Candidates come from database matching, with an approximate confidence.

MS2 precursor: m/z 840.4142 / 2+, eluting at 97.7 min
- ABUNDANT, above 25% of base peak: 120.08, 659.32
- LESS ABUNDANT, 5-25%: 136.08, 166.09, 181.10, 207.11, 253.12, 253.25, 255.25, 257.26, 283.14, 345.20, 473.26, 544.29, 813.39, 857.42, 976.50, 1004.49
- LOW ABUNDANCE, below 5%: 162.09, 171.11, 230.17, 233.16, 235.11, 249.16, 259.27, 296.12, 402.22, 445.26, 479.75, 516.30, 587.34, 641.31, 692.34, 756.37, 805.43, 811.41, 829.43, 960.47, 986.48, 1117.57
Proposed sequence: (tmt)-DGAADPTFLYFSF
Probability: 0.99
Modifications: a TMT 6/10/11-plex tag on the N-terminus | Precursor mass error: +3.4 ppm | Share of listed intensity explained: 79% | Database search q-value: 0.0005
Annotated peaks:
m/z 166.09: y(1)
m/z 253.12: y(2)
m/z 345.20: b(1)
m/z 402.22: b(2)
m/z 473.26: b(3)
m/z 544.29: b(4)
m/z 659.32: b(5)
m/z 756.37: b(6)
m/z 857.42: b(7)
m/z 1004.49: b(8)
m/z 1117.57: b(9)
m/z 235.11: y(2)-H2O
m/z 641.31: b(5)-H2O
m/z 986.48: b(8)-H2O
m/z 445.26: a(3)
m/z 516.30: a(4)
m/z 829.43: a(7)
m/z 976.50: a(8)
m/z 120.08: imm(F)
m/z 136.08: imm(Y)
m/z 230.17: intact tag

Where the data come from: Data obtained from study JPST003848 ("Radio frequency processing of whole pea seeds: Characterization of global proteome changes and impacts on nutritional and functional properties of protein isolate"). Source species: Lathyrus oleraceus subsp. oleraceus. Experimental condition: material: seed protein isolate. Digestion protease: trypsin. MS used: Q Exactive.